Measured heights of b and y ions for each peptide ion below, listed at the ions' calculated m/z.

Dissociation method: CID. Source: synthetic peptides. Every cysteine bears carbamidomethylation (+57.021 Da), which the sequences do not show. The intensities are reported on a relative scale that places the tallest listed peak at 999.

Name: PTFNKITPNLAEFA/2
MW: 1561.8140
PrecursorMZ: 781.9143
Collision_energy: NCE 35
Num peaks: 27
237.123 50 y2+
366.166 20 y3+
437.203 30 y4+
460.219 40 b4+
507.274 20 b9++
550.287 40 y5+
563.816 60 b10++
588.314 160 b5+
599.335 120 b11++
609.330 20 y11++
664.330 999 y6+
682.864 20 y12++
701.398 380 b6+
733.388 10 y13++
737.390 799 b13++
761.383 809 y7+
802.446 799 b7+
862.430 370 y8+
899.499 20 b8+
975.515 60 y9+
1013.541 60 b9+
1103.609 40 y10+
1126.625 250 b10+
1197.663 230 b11+
1217.652 40 y11+
1326.705 130 b12+
1364.721 60 y12+

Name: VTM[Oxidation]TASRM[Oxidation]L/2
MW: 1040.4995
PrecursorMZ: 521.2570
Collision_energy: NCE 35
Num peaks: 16
201.123 166 b2+
279.137 166 y2+
348.159 100 b3+
382.192 33 b7++
421.199 999 y7++
435.238 233 y3+
449.206 166 b4+
455.710 866 b8++
471.723 633 y8++
593.308 433 y5+
607.276 67 b6+
694.355 733 y6+
763.377 233 b7+
841.391 466 y7+
910.412 33 b8+
942.438 33 y8+

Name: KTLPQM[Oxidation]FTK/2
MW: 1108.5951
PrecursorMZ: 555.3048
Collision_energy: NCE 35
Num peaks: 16
230.150 50 b2+
248.160 17 y2+
343.234 150 b3+
384.191 100 y6++
395.229 33 y3+
440.733 83 y7++
482.252 50 b8++
491.257 17 y8++
542.264 50 y4+
670.323 17 y5+
715.381 17 b6+
767.376 999 y6+
862.449 50 b7+
880.460 416 y7+
963.497 200 b8+
981.507 749 y8+